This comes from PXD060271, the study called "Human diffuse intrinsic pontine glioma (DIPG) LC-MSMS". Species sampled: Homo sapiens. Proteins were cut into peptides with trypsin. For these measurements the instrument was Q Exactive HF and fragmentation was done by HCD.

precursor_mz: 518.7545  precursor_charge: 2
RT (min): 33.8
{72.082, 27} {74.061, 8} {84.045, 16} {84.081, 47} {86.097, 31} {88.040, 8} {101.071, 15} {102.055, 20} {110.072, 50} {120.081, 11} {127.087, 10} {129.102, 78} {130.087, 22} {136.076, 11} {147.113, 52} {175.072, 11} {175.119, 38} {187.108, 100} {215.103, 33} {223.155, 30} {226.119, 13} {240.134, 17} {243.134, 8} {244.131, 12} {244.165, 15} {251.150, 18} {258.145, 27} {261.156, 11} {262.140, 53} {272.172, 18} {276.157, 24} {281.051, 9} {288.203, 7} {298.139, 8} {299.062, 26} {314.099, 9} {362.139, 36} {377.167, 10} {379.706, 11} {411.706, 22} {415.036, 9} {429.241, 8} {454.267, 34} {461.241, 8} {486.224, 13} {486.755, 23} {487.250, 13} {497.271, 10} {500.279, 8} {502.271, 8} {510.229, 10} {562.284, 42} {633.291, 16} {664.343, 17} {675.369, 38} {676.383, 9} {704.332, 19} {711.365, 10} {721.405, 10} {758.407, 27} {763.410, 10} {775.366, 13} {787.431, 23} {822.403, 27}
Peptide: DVM[Oxidation]LGKDDK (prob. 0.99)
PTMs: oxidation on M3
Monoisotopic mass: 1035.4907 Da
Error: +3.6 ppm
Backbone bonds with an ion: 7 of 8
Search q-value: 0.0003
Source protein: E3 ubiquitin-protein ligase TRIM9 (TRIM9, Q9C026)
Residues: 606-614
Species: Homo sapiens
Order not shown by the fragments: G5-K6
Fragment annotation:
* 147.113 = y1
* 262.140 = y2
* 377.167 = y3
* 562.284 = y5
* 675.369 = y6
* 822.403 = y7
* 411.706 = y7^2
* 461.241 = y8^2
* 215.103 = b2
* 362.139 = b3
* 775.366 = b7
* 129.102 = y1-H2O
* 130.087 = y1-NH3
* 244.131 = y2-H2O
* 487.250 = y4-H2O
* 758.407 = y7-CH4SO
* 379.706 = y7-CH4SO^2
* 429.241 = y8-CH4SO^2
* 298.139 = b3-CH4SO
* 711.365 = b7-CH4SO
* 88.040 = a1
* 187.108 = a2
* 486.755 = precursor-CH4SO^2
* 72.082 = immonium V
* 84.081 = immonium K-NH3
* 86.097 = immonium L/I